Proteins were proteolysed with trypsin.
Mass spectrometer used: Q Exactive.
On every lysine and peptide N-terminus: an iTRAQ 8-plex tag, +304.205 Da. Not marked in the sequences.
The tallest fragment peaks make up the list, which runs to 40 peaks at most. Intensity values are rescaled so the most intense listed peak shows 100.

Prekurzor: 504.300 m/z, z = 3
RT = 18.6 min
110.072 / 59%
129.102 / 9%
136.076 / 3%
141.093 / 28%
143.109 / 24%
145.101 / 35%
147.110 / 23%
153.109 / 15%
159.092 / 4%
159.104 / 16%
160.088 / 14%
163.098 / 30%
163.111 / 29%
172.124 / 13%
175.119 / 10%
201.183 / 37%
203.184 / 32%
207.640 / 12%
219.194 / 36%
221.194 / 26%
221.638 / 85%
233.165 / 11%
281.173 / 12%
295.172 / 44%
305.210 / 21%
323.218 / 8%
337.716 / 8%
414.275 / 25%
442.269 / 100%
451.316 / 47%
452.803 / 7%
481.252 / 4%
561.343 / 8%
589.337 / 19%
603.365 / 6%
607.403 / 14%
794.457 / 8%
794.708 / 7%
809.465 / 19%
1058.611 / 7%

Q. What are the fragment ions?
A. 451.316 y1+, 607.403 y3+, 809.465 y5+, 442.269 b1+, 221.638 b1++, 589.337 b2+, 295.172 b2++, 481.252 b6++, 414.275 a1+, 561.343 a2+, 110.072 imm. H, 305.210 intact tag

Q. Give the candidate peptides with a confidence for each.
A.
  HFISDGVK | 98%

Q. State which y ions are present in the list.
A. y1, y3 and y5.